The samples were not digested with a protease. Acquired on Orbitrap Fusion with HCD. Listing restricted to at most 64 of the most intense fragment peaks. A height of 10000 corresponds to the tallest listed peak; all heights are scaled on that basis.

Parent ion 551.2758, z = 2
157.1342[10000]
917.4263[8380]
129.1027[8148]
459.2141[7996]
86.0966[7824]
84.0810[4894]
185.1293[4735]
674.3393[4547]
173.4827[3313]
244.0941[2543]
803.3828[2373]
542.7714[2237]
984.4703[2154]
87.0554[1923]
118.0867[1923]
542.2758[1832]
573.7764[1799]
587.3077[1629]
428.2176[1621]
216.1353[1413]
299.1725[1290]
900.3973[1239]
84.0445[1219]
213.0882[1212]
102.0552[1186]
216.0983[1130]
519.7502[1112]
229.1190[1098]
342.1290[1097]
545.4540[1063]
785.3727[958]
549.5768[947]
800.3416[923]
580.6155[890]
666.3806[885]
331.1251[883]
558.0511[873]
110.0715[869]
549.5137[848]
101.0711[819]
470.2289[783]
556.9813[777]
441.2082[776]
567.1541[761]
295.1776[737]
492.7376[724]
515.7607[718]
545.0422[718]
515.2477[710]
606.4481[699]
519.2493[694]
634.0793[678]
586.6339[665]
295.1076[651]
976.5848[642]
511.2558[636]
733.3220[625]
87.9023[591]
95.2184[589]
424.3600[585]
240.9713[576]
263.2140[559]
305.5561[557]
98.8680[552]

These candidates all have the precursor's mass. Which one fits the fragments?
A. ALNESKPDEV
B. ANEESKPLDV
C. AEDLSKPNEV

Option: A; peptide: ALNESKPDEV.

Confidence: 0.99
Ions assigned: imm(E-H2O) (84.04), imm(K-NH3) (84.08), imm(L/I) (86.10), imm(N) (87.06), imm(E) (102.06), y1 (118.09), a2 (157.13), b2 (185.13), internal PD (213.09), internal NE-CO (216.10), internal SK (216.14), y2-H2O (229.12), internal NE (244.09), b3 (299.17), internal NES (331.13), internal PDE (342.13), b4 (428.22), y4 (459.21), internal KPDE (470.23), b9²⁺ (492.74), b5 (515.25), y9²⁺ (515.76), p-H2O²⁺ (542.28), y5 (587.31), y6 (674.34), y7-H2O (785.37), y7 (803.38), y8-NH3 (900.40), y8 (917.43), b9 (984.47)